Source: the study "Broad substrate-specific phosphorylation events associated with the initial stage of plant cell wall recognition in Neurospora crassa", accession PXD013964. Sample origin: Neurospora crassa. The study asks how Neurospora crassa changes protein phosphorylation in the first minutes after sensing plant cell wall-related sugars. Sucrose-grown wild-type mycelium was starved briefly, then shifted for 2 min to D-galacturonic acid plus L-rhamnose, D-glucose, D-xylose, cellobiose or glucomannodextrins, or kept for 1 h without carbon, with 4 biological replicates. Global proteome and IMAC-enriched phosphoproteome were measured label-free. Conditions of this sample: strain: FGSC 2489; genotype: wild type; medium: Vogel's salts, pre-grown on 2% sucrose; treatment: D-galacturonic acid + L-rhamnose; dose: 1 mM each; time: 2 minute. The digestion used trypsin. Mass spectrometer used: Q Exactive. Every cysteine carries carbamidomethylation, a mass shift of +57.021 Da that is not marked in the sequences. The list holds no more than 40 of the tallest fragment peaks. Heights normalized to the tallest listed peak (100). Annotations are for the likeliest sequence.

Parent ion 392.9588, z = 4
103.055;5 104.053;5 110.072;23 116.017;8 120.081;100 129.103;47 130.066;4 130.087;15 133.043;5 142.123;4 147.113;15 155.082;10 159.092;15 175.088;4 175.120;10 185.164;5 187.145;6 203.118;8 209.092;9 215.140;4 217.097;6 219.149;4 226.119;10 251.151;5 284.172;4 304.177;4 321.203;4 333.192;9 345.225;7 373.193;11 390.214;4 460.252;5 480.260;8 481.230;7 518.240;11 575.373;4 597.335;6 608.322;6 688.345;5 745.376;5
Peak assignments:
120.08,F immonium
129.10,y1-18
130.09,y1-17
147.11,y1
159.09,W immonium
219.15,a2
333.19,y2
390.21,int FNK
480.26,y3
481.23,b8^2
Interpretation: VFNKLEDDKFWK
Confidence: 0.90
Intensity explained: 52%; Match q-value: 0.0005